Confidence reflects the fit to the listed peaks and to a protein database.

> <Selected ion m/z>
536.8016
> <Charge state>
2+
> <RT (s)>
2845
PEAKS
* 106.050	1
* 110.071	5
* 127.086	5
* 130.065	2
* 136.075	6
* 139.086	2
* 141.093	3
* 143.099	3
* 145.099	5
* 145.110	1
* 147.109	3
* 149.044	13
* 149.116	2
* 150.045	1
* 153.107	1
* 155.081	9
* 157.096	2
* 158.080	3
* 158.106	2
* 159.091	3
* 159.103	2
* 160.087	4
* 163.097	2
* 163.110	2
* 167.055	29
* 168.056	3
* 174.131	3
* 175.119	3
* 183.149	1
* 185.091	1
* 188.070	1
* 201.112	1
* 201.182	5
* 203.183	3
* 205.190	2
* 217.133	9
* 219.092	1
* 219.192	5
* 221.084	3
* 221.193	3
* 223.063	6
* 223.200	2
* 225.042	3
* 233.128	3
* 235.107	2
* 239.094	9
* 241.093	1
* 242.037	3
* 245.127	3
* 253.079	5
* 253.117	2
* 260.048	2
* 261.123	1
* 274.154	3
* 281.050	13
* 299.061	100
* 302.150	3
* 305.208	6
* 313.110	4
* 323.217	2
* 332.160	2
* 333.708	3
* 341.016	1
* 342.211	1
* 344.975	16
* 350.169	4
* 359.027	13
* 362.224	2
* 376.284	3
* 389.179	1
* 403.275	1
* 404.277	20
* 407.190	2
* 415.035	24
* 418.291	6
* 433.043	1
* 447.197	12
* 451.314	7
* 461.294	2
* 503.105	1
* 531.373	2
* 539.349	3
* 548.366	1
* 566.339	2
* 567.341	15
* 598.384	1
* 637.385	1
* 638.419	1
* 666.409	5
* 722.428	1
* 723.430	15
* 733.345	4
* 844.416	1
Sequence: [+304.2054]-VYVGPFS, probability 99%
Modified residues: an iTRAQ 8-plex tag on the N-terminus
Cleavages seen: 6 of 6
Protein: Putative hemocyte protein-glutamine gamma-glutamyltransferase (C7M84_020447, A0A3R7PCW4)
Location: 256-262
Species: Penaeus vannamei
Residues whose order the peaks leave open: none
Fragment ions: 106.050 [y1+], 136.075 [Imm-Y], 235.107 [y2-H2O+], 253.117 [y2+], 305.208 [intact tag], 332.160 [y3-H2O+], 350.169 [y3+], 376.284 [a1+], 389.179 [y4-H2O+], 404.277 [b1+], 407.190 [y4+], 539.349 [a2+], 567.341 [b2+], 638.419 [a3+], 666.409 [b3+], 723.430 [b4+]

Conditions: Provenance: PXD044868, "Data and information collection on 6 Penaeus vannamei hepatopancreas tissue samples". Derived from Penaeus vannamei. Sample conditions: material: hepatopancreas; treatment: white spot syndrome virus infection; time: 12 h post infection. Proteins were subjected to digestion with trypsin. Measured on Q Exactive HF.